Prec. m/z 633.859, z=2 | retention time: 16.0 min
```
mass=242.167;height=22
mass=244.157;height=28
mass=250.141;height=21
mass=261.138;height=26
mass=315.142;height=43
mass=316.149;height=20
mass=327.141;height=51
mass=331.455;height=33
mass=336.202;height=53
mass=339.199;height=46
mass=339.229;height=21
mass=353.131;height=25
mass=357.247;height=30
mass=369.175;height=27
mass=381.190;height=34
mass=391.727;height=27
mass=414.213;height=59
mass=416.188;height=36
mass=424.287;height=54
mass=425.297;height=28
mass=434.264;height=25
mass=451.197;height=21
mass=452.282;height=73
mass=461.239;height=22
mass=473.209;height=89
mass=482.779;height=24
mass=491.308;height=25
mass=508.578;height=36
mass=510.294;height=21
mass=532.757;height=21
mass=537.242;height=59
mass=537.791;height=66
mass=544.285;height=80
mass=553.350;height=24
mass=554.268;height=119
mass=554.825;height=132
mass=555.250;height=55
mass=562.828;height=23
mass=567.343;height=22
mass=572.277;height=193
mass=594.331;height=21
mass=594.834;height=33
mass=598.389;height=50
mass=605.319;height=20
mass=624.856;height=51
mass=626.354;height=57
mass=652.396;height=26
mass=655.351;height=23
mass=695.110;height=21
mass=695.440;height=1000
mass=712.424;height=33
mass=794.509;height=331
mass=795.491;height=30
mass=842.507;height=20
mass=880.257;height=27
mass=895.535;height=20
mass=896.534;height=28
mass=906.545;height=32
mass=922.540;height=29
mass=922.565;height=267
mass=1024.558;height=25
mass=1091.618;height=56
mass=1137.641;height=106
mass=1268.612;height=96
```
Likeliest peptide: GTWQVPGIALPK
Estimated probability: 99%
PTMs: none | Formula: C60H95N15O15 | Cleavages seen: 6 of 11 | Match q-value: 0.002 | Peptide ends: one end was not made by the enzyme | Residues the ladder does not order: G1-T2, G7-A9, L10-K12
Marked peaks:
```
mass=242.167;height=22 n/a
mass=244.157;height=28 n/a
mass=250.141;height=21 n/a
mass=261.138;height=26 n/a
mass=315.142;height=43 internal-WQ
mass=316.149;height=20 n/a
mass=327.141;height=51 b_3-H2O
mass=331.455;height=33 n/a
mass=336.202;height=53 n/a
mass=339.199;height=46 internal-PGIA
mass=339.229;height=21 n/a
mass=353.131;height=25 n/a
mass=357.247;height=30 y_3
mass=369.175;height=27 n/a
mass=381.190;height=34 n/a
mass=391.727;height=27 n/a
mass=414.213;height=59 internal-WQV
mass=416.188;height=36 internal-TWQ
mass=424.287;height=54 n/a
mass=425.297;height=28 n/a
mass=434.264;height=25 n/a
mass=451.197;height=21 n/a
mass=452.282;height=73 internal-PGIAL
mass=461.239;height=22 n/a
mass=473.209;height=89 b_4
mass=482.779;height=24 n/a
mass=491.308;height=25 n/a
mass=508.578;height=36 n/a
mass=510.294;height=21 n/a
mass=532.757;height=21 n/a
mass=537.242;height=59 n/a
mass=537.791;height=66 n/a
mass=544.285;height=80 a_5
mass=553.350;height=24 n/a
mass=554.268;height=119 b_5-H2O
mass=554.825;height=132 y_10^2+
mass=555.250;height=55 b_5-NH3
mass=562.828;height=23 n/a
mass=567.343;height=22 n/a
mass=572.277;height=193 b_5
mass=594.331;height=21 n/a
mass=594.834;height=33 n/a
mass=598.389;height=50 y_6
mass=605.319;height=20 n/a
mass=624.856;height=51 prec-H2O^2+
mass=626.354;height=57 n/a
mass=652.396;height=26 n/a
mass=655.351;height=23 n/a
mass=695.110;height=21 n/a
mass=695.440;height=1000 y_7
mass=712.424;height=33 n/a
mass=794.509;height=331 y_8
mass=795.491;height=30 n/a
mass=842.507;height=20 n/a
mass=880.257;height=27 n/a
mass=895.535;height=20 n/a
mass=896.534;height=28 n/a
mass=906.545;height=32 n/a
mass=922.540;height=29 n/a
mass=922.565;height=267 y_9
mass=1024.558;height=25 n/a
mass=1091.618;height=56 y_10-NH3
mass=1137.641;height=106 n/a
mass=1268.612;height=96 n/a
```

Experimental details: Protease: trypsin. Note that the data were acquired on timsTOF Pro with CID fragmentation.